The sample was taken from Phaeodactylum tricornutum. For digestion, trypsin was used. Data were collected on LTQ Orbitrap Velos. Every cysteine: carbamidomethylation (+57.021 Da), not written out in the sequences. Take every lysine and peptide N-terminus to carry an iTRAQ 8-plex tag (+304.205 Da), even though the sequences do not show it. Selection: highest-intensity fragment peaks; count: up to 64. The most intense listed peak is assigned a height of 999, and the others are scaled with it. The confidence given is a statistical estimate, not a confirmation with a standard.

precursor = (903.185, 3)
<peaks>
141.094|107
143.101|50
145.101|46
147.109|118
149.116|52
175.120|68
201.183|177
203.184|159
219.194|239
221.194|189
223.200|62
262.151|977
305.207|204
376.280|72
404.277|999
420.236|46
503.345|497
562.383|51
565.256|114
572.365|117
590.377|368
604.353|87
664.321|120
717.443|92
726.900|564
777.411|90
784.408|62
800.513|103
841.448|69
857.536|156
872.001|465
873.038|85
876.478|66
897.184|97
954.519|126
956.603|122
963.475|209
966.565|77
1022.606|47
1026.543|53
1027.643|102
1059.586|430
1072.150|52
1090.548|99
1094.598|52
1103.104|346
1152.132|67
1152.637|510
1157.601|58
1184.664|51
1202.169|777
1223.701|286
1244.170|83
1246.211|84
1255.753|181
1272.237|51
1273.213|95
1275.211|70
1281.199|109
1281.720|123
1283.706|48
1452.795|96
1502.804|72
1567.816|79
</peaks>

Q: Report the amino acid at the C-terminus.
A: Arginine (R).

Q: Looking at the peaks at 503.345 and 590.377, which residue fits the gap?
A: The step is 87.032; serine (S) has residue mass 87.032 and matches it.

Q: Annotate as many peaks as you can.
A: y1 175.120, y2 262.151, y5 565.256, y6 664.321, y7 777.411, y9 963.475, y11 1452.795, y11++ 726.900, y12 1567.816, y12++ 784.408, y14++ 876.478, y16++ 954.519, y18++ 1059.586, y19++ 1103.104, y20++ 1152.637, b1 404.277, b2 503.345, b3 590.377, b5 800.513, b6 857.536, b7 956.603, b8 1027.643, b10 1255.753, b12++ 873.038, b15++ 1022.606, b16++ 1072.150, b19++ 1223.701, y19-NH3++ 1094.598, b3-H2O 572.365, a1 376.280, a3 562.383, precursor-H2O+++ 897.184

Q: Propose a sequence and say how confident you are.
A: VVSPLGVAIDGKGEIVTSDSR, high